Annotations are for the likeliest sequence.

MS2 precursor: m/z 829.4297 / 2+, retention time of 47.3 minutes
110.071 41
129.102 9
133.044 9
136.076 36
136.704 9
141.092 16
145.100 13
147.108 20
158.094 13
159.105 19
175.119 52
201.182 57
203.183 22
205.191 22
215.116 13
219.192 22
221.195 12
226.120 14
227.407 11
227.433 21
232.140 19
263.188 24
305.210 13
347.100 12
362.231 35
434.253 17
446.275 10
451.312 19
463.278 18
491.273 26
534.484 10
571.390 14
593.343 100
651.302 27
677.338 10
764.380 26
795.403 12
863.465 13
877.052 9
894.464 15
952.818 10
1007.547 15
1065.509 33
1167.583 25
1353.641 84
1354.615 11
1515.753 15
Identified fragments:
| m/z | ion |
|---|---|
| 175.119 | y1 |
| 232.140 | y2 |
| 446.275 | y4 |
| 593.343 | y5 |
| 795.403 | y7 |
| 894.464 | y8 |
| 1007.547 | y9 |
| 1167.583 | y10 |
| 362.231 | b1 |
| 491.273 | b2 |
| 651.302 | b3 |
| 764.380 | b4 |
| 863.465 | b5 |
| 1065.509 | b7 |
| 158.094 | y1-NH3 |
| 215.116 | y2-NH3 |
| 463.278 | a2 |
| 133.044 | immonium C(cam) |
| 305.210 | cleaved tag |
Putative IDs:
#1 [+304.2054]-GEC[+57.0215]IVSDFTIGR (very strong)
Mods: an iTRAQ 8-plex tag on the N-terminus and carbamidomethylation on C3; Precursor mass error: +0.0 ppm; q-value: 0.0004; Observed mass: 1656.845 Da; Stretches of unproven order: S6-D7, T9-I10

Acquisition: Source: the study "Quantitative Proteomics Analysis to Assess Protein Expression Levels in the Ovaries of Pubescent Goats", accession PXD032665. Source species: Capra hircus. Recorded for this sample: strain: Anhui white goat; material: ovary; itraq mix: prepubertal and pubertal ovaries. The protease here was trypsin. Acquisition was done on Q Exactive HF.